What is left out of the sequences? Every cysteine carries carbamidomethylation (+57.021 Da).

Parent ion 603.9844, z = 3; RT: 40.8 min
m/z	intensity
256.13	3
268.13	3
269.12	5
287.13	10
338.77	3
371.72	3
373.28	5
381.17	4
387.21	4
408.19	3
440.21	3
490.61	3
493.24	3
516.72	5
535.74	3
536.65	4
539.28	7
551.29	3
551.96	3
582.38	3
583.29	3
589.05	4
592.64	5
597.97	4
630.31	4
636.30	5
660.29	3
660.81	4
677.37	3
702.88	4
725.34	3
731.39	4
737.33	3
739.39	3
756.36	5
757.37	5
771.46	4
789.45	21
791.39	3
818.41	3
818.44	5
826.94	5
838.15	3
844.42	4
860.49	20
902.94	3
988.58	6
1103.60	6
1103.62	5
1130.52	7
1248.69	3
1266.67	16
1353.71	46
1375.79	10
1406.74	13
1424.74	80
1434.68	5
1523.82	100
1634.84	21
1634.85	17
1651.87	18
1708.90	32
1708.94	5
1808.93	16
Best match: TGQVASYDKATWELLK - near certain, 99%
Modifications: none | Elemental formula: C82H128N20O26 | Precursor error: +0.3 ppm | Share of listed intensity explained: 66% | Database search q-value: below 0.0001 | Observed mass: 1808.931 Da | Residues whose order the peaks leave open: T11-E13, L14-K16
Peak labels: y3 at 373.28, y6 at 789.45, y7 at 860.49, y8 at 988.58, y9 at 1103.60, y10 at 1266.67, y11 at 1353.71, y12 at 1424.74, y13 at 1523.82, y14 at 1651.87, y14^3 at 551.29, y15 at 1708.90, b3 at 287.13, y12-18 at 1406.74, y14-17 at 1634.84, b3-18 at 269.12, b5-17 at 440.21, p-18^3 at 597.97

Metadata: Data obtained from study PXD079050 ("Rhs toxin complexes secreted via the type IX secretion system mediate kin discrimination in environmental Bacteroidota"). The sample under study is from Chryseobacterium nematophagum. Recorded for this sample: material: culture supernatant (secreted proteins); genotype: wild type; time: overnight culture; extract: TCA precipitation. For digestion, trypsin was used. What were the spectra measured on? timsTOF HT.